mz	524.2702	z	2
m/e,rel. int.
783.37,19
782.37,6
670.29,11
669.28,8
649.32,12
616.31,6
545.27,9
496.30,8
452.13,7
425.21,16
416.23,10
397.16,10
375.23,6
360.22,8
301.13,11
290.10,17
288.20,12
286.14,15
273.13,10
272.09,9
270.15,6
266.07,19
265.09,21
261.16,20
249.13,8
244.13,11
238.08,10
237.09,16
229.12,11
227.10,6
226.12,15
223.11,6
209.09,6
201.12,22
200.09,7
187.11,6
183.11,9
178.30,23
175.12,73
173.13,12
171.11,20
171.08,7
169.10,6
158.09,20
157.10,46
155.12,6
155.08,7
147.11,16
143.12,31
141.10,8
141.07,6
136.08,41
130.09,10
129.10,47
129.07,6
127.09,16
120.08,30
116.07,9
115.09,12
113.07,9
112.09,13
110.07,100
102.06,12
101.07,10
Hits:
* VADLSSDVNK	0.99
Chemical formula: C43H74N12O18
Calculated monoisotopic mass: 1046.5244 Da
Error: +1.4 ppm
Explained intensity: 20%
Source protein: Staphylococcal nuclease domain-containing protein 1 (O3P69_016033, A0AAW0TAN0)
Position in protein: 486-495
Residues the ladder does not order: V1-A2, S5-D7
Interpreted peaks:
y(1)	147.11
y(2)	261.16
y(3)	360.22
y(6)	649.32
b(2)	171.11
b(3)	286.14
y(1)-H2O	129.10
y(1)-NH3	130.09
y(2)-NH3	244.13
y(5)-NH3^2	273.13
a(2)	143.12

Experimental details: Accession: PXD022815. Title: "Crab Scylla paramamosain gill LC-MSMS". The sample under study is from Scylla paramamosain. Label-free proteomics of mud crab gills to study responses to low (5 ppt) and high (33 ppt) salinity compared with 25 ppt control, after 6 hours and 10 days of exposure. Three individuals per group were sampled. The sample was digested using trypsin. How were the spectra acquired? On Orbitrap Fusion Lumos, using HCD.